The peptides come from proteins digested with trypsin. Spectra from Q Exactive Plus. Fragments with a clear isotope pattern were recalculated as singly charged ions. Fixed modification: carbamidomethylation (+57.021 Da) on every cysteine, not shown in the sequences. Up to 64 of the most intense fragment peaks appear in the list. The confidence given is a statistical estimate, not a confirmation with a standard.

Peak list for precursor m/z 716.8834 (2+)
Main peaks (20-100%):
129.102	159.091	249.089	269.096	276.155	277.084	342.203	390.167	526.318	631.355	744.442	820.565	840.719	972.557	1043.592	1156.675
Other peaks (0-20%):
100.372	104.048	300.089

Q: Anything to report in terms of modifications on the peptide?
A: Yes. To be listed: oxidation on M1.

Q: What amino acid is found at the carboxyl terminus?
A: Residue: lysine (K).

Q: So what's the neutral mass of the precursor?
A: From (m/z − 1.00728) × 2 we get 1431.752 Da.

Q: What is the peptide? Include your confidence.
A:
* M[+15.9949]ELADILLLEEK (99%)

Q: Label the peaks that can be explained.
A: {"y1-H2O": 129.102, "a2": 249.089, "y2": 276.155, "b2": 277.084, "internal DIL": 342.203, "b3": 390.167, "y5": 631.355, "y6": 744.442, "y8": 972.557, "y9": 1043.592, "y10": 1156.675}

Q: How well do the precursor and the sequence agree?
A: A theoretical m/z of 716.8838 puts the error at -0.6 ppm.

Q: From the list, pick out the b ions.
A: b2 and b3.

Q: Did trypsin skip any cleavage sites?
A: Zero missed sites.